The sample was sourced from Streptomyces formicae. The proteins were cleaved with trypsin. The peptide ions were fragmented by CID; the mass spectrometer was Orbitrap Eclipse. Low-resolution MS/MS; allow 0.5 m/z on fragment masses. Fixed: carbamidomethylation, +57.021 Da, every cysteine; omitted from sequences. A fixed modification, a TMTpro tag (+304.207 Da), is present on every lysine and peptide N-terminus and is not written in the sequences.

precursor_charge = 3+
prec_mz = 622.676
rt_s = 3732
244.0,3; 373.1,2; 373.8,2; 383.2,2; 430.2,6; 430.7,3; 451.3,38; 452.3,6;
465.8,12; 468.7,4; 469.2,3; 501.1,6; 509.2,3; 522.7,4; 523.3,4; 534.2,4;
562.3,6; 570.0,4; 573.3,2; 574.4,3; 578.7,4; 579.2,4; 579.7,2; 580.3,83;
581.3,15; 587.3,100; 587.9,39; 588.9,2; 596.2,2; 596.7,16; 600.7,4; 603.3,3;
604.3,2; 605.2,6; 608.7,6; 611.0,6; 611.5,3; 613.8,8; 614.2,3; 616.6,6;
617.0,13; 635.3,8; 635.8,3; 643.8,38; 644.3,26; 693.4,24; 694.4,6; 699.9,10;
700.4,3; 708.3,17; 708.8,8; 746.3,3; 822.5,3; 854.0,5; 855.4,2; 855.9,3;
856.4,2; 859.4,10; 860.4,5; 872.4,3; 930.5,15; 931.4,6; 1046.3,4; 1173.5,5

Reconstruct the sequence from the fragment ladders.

The precursor ion at m/z 622.676 carries charge 3+, so its neutral mass is 1865.006 Da.

For the y series, read from the C-terminus and start from water plus a proton (19.018):
y1 451.3: +432.3 = K(+304.21)
y2 580.3: +129.0 = E
y3 693.4: +113.1 = L/I
y4 822.5: +129.1 = E
The last y ion falls 1043.5 short of MH+, which corresponds to a gap, left open

b ladder, read from the N-terminal end, beginning with a proton (1.007):
b2 534.2: +533.2 = perhaps D + N, or Q + T, after taking off the terminal +304.21 (order unknown)
b4 746.3: +212.1 = perhaps D + P, or L/I + V (order unknown)
b5 859.4: +113.1 = L/I
b6 930.5: +71.1 = A
b8 1173.5: +243.0 = perhaps D + Q, or E + N, or G + W, or R + S (order unknown)
Last b ion to whole peptide (MH+, less water): 674.5 = a gap, left open

Given the precursor mass, the b ion at 930.5 and the y ion at 822.5 break bonds that are 114.0 apart: N

Together the steps give [gap 533.2][gap 212.1]LANELEK, with each open stretch written as its mass. Read L as L or I.

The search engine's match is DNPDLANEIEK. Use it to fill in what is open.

- (+304.21)-DN: calculated 533.277, observed 533.2
- PD: calculated 212.080, observed 212.1
The peptide's calculated mass is 1865.003 Da.

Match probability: 0.99
Ions assigned: 451.3: y1; 580.3: y2; 693.4: y3; 822.5: y4; 468.7: y5^2; 534.2: b2; 746.3: b4; 859.4: b5; 430.2: b5^2; 930.5: b6; 465.8: b6^2; 1173.5: b8; 587.3: b8^2; 643.8: b9^2; 708.3: b10^2; 562.3: y2-H2O; 603.3: a3; 617.0: precursor-H2O^3; 452.3: y1 iso1; 581.3: y2 iso1; 694.4: y3 iso1; 860.4: b5 iso1; 931.4: b6 iso1